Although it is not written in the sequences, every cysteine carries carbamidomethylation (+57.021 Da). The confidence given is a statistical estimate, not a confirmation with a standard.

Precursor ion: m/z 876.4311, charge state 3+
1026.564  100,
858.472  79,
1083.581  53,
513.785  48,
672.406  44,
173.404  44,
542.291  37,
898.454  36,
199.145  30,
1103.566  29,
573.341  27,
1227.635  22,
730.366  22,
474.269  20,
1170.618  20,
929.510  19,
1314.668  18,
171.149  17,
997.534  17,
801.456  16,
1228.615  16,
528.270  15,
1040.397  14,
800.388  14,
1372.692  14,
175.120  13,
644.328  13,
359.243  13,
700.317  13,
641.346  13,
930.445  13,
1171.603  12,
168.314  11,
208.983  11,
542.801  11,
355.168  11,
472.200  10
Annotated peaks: y(1) +R = 175.120, y(3) +AI = 359.243, y(4) +D = 474.269, y(5) +V = 573.341, y(6) +V = 672.406, y(7) +E = 801.456, y(8) +G = 858.472, y(9) +A = 929.510, y(10) +P = 1026.564, y(10)^2+ = 513.785, y(11) +G = 1083.581, y(11)^2+ = 542.291, y(12) +S = 1170.618, y(13) +G = 1227.635, y(14) +S = 1314.668, b(2) +VV = 199.145, b(5) +VN[Deamidated]D = 528.270, b(6) +L = 641.346, b(9) +GAE = 898.454, b(10) +V = 997.534, a(2) = 171.149
Proposed peptide: VVVN[Deamidated]DLGAEVDGSGSGSGPAGEVVDAIR (good, 95%)
PTMs: deamidation on N4
Mass error: -0.3 ppm
Intensity explained: 72%
Bonds covered: 18 of 27
From protein: Putative short-chain type dehydrogenase/reductase (FEAC_14920, A0A0D8FTW6)
Location: 34-61
Organism: Ferrimicrobium acidiphilum
Precursor neutral mass: 2626.271 Da
Residues the ladder does not order: V3-D5, G7-E9, D11-G14, A26-I27

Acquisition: The origin of the sample is Ferrimicrobium acidiphilum DSM 19497. Conditions of this sample: strain: DSM 19497; material: cells. Cleaved with trypsin. Acquired on Orbitrap Fusion with HCD.